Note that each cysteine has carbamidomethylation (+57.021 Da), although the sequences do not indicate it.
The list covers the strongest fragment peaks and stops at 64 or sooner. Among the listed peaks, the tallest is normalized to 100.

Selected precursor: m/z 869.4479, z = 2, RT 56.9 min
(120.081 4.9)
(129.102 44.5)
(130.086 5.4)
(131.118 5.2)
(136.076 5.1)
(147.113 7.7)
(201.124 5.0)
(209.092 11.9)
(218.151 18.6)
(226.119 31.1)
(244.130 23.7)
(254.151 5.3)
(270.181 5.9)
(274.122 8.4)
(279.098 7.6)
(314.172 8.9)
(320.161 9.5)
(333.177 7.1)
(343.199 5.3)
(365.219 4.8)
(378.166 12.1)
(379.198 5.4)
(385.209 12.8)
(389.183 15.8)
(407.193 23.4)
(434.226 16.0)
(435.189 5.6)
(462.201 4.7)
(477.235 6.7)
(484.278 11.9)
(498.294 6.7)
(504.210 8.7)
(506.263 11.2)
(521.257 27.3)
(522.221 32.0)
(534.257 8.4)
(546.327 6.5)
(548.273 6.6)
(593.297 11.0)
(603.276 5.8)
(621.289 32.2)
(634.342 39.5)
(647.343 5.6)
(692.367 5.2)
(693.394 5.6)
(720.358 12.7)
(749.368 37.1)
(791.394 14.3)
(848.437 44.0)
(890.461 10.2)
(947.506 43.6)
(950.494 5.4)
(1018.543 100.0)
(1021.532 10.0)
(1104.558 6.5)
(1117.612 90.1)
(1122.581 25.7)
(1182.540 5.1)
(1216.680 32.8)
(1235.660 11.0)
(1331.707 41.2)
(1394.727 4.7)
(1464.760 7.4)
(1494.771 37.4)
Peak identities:
y1-H2O 129.102
y1-NH3 130.086
immonium Y 136.076
y1 147.113
y2-NH3 201.124
y2 218.151
b2-H2O 226.119
b2 244.130
VVA internal 270.181
YD internal 279.098
DVV internal 314.172
y3 333.177
YDV internal 378.166
a3 379.198
DVVA internal 385.209
b3-H2O 389.183
b3 407.193
y4 434.226
YDVV internal 477.235
b4-H2O 504.210
KYDV internal 506.263
y5 521.257
b4 522.221
a5 593.297
b5-H2O 603.276
b5 621.289
y6 634.342
a6 692.367
b6 720.358
y7 749.368
b7 791.394
y8 848.437
b8 890.461
y9 947.506
y10 1018.543
b10 1104.558
y11 1117.612
y12 1216.680
y13 1331.707
y14 1494.771
Top candidate: DKYDVVAVVDLSTDAK
Assignment confidence: very high, 99%
Elemental formula: C76H124N18O28
Monoisotopic mass: 1736.8832 Da
Precursor mass error: -1.1 ppm
Observed mass: 1736.881 Da
Order taken from the database: D1-K2

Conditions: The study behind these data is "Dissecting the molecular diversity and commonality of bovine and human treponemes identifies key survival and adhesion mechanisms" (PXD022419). The sample: organism: Treponema phagedenis; material: cell pellet. Digestion protease: trypsin. Instrument = Q Exactive.